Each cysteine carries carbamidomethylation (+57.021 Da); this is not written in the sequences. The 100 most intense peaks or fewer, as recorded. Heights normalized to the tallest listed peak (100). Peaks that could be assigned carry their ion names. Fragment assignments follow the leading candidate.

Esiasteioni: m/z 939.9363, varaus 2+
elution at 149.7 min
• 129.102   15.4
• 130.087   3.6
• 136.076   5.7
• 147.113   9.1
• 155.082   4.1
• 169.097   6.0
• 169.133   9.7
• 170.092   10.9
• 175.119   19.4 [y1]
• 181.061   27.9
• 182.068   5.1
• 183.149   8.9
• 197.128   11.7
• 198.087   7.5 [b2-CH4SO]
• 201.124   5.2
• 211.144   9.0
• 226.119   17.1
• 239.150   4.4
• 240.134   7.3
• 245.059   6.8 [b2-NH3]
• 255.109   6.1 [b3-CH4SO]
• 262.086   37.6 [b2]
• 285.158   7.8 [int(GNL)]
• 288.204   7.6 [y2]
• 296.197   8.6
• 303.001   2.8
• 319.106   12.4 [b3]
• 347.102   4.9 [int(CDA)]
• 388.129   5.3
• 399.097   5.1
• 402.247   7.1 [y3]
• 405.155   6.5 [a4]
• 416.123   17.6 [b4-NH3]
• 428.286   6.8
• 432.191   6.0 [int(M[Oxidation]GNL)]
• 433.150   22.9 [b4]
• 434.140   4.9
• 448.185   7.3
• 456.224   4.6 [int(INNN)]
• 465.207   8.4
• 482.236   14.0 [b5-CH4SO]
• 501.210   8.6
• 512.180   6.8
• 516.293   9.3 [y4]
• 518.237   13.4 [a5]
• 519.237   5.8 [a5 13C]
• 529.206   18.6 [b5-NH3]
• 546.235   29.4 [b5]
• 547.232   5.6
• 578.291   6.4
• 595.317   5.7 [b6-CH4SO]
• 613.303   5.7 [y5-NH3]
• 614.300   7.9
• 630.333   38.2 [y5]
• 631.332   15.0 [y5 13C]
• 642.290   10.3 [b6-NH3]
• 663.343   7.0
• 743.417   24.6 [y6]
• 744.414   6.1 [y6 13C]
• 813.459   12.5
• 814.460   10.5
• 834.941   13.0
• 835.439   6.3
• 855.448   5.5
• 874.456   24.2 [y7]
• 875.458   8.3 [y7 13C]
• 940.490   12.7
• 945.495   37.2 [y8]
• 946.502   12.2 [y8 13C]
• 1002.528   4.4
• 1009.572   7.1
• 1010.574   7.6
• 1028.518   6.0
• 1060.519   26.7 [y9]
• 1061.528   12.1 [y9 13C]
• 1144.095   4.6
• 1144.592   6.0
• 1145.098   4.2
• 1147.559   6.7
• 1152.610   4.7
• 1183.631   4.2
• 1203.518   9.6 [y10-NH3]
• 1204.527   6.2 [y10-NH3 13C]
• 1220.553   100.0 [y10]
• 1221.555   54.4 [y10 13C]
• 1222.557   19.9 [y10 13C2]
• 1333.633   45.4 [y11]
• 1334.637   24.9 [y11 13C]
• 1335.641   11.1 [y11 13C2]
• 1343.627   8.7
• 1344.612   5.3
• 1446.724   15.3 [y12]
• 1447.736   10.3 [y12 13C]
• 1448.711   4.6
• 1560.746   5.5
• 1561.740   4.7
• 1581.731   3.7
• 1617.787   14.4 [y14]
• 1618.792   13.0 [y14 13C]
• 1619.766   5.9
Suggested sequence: NM[Oxidation]GNLICDAMINNNLR (prob. 99%)
Theoretical neutral mass: 1877.8546 Da
Mass error: +1.8 ppm
Explained intensity: 67%
Order taken from the database: N1-M2

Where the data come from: In terms of species, the sample is from Homo sapiens. Experimental condition: material: cell line; strain: JHOS2. Fragmentation | HCD.